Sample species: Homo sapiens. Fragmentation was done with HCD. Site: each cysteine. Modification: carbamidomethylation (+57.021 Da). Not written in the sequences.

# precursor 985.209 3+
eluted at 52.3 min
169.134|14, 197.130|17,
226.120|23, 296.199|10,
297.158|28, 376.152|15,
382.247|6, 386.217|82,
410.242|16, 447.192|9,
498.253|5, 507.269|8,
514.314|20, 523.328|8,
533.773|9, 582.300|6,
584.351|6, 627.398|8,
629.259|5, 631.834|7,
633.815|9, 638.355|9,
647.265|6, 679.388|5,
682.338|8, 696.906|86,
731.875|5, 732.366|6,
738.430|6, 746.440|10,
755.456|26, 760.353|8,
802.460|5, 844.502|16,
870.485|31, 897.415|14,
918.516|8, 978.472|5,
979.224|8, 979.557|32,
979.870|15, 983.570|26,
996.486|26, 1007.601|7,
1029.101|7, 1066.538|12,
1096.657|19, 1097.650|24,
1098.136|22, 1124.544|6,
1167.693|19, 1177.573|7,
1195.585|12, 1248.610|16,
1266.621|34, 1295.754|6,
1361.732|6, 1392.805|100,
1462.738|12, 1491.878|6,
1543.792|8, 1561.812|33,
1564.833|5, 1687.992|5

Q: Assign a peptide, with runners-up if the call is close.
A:
1. EAPYDAIHVGAAAPVVPQALIDQLKPGGR - 99%

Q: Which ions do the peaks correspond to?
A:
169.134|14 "internal-PV-CO", 197.130|17 "internal-PV",
226.120|23 "internal-PQ", 296.199|10 "internal-PVV",
297.158|28 "internal-PQA", 376.152|15 "internal-PYD",
382.247|6 "?", 386.217|82 "y4",
410.242|16 "internal-PQAL", 447.192|9 "internal-APYD",
498.253|5 "?", 507.269|8 "?",
514.314|20 "y5", 523.328|8 "internal-PQALI",
533.773|9 "?", 582.300|6 "?",
584.351|6 "y11++", 627.398|8 "y6",
629.259|5 "b6-H2O", 631.834|7 "?",
633.815|9 "b13++", 638.355|9 "internal-PQALID",
647.265|6 "b6", 679.388|5 "?",
682.338|8 "b14++", 696.906|86 "y13++",
731.875|5 "b15++", 732.366|6 "a7",
738.430|6 "y7-NH3", 746.440|10 "y14++",
755.456|26 "y7", 760.353|8 "b7",
802.460|5 "?", 844.502|16 "y16++",
870.485|31 "y8", 897.415|14 "b8",
918.516|8 "y27+++", 978.472|5 "b9-H2O",
979.224|8 "?", 979.557|32 "?",
979.870|15 "?", 983.570|26 "y9",
996.486|26 "b9", 1007.601|7 "?",
1029.101|7 "y21++", 1066.538|12 "?",
1096.657|19 "y10", 1097.650|24 "?",
1098.136|22 "?", 1124.544|6 "b11",
1167.693|19 "y11", 1177.573|7 "b12-H2O",
1195.585|12 "b12", 1248.610|16 "b13-H2O",
1266.621|34 "b13", 1295.754|6 "y12",
1361.732|6 "b27++", 1392.805|100 "y13",
1462.738|12 "b15", 1491.878|6 "y14",
1543.792|8 "b16-H2O", 1561.812|33 "b16",
1564.833|5 "?", 1687.992|5 "y16"